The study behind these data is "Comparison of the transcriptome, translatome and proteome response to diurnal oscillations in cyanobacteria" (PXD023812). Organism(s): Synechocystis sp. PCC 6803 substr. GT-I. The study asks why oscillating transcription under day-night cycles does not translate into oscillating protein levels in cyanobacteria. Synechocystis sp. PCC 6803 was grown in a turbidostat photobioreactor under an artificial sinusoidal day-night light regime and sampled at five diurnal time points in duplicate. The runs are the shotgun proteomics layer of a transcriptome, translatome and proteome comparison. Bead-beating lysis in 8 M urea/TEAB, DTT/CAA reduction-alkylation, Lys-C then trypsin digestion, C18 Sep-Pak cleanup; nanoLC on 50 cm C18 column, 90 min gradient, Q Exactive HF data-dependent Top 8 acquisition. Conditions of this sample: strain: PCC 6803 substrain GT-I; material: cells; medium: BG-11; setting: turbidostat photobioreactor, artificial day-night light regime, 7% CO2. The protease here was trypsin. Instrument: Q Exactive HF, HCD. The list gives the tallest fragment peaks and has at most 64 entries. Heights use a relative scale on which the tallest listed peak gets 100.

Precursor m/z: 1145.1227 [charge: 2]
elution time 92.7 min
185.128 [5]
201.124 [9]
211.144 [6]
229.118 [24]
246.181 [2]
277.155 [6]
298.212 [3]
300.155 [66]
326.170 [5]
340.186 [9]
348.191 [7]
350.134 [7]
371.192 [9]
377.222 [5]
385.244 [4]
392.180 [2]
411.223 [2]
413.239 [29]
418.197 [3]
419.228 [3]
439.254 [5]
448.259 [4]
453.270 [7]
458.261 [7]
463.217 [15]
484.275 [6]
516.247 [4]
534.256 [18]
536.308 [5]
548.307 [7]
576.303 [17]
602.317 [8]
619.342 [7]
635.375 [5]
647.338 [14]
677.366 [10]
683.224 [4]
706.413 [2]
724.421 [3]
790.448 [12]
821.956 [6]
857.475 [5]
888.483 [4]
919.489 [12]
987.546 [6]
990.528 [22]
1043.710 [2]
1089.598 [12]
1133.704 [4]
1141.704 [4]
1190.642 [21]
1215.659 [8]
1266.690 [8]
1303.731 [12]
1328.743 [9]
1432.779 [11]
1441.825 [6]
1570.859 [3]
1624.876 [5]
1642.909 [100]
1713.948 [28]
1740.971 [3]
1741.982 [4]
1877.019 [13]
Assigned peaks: int LA (185.13), a2 (201.12), int PL (211.14), b2 (229.12), y2 (246.18), int LY (277.16), int LAL (298.21), b3 (300.16), int PLE (340.19), int ALY (348.19), y3 (377.22), a4 (385.24), int APLE (411.22), b4 (413.24), int ALYA (419.23), y4 (448.26), int PLEL (453.27), a5 (548.31), b5 (576.30), a6 (619.34), b6 (647.34), y6 (677.37), y7 (790.45), y15++ (821.96), b8 (857.48), y8 (919.49), y9 (990.53), y10 (1089.60), y11 (1190.64), y12 (1303.73), y13 (1432.78), y15 (1642.91), y17 (1877.02)
Top hit: DLALYAPLELTVAELTQAMVK
ID confidence: 99%
Elemental formula: C104H173N23O32S; Calculated monoisotopic mass: 2288.2338 Da; Mass error: -1.3 ppm; Intensity explained: 70%; Bonds covered: 16 of 20; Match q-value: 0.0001; Protein match: Phenylalanine--tRNA ligase beta subunit (pheT, P74296); Taxon: Synechocystis sp.
Looks chimeric with: MDSTLGLEIIEVVEQAAIASAK (2+, m/z 1144.61): y9 (888.48), y10 (987.55), y12 (1215.66), y13 (1328.74), y14 (1441.83), y15 (1570.86), y17 (1740.97)